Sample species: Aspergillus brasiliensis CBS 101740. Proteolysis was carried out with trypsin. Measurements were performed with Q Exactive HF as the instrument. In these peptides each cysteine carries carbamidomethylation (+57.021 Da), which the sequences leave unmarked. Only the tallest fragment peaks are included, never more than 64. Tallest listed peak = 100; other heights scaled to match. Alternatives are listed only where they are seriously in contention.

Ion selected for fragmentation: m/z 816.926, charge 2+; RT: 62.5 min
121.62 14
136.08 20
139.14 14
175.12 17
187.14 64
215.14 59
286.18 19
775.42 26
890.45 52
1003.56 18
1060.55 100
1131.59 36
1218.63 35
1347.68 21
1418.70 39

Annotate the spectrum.
y(1) = 175.12, a(2) = 187.14, b(2) = 215.14, b(3) = 286.18, y(7) = 775.42, y(8) = 890.45, y(9) = 1003.56, y(10) = 1060.55, y(11) = 1131.59, y(12) = 1218.63, y(13) = 1347.68, y(14) = 1418.70

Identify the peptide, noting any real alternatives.
TLAESAGLDATEVLSR, 0.99

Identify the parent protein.
CCT-theta (ASPBRDRAFT_43685, A0A1L9UGM3), residues 453 to 468.